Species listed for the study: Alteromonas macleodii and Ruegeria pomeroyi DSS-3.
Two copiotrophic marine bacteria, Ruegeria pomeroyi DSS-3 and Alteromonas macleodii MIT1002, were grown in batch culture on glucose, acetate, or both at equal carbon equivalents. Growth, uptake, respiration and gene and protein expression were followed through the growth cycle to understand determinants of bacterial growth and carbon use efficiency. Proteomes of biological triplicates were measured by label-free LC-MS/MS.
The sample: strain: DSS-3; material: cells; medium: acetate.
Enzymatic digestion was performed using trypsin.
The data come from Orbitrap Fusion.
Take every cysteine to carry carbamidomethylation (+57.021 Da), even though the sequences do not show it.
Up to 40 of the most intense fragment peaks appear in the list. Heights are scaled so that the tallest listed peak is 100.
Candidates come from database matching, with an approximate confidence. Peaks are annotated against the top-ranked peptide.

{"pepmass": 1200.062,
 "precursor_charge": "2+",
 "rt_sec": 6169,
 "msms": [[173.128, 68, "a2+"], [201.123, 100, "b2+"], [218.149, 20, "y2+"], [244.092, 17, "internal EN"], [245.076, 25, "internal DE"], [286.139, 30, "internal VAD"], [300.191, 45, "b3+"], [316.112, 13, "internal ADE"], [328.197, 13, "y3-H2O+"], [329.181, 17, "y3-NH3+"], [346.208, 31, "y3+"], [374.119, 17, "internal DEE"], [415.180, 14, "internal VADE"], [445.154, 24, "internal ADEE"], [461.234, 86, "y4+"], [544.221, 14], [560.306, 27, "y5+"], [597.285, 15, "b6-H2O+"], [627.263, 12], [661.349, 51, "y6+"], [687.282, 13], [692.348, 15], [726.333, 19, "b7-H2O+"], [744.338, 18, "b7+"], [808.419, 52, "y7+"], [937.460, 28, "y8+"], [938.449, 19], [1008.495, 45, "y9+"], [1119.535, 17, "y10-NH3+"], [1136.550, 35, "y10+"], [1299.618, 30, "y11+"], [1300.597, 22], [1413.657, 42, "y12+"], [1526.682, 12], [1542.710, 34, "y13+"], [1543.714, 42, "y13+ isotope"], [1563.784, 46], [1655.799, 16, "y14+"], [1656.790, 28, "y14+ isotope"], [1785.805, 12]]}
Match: TVVADEELENYQAEFTVDQAK
Estimated confidence: firm
Alternative assignments: nothing close
PTMs: none
Matched intensity: 86%
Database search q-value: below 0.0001
Protein's organism: Ruegeria pomeroyi
Stretches of unproven order: T1-V2, A4-E7, A20-K21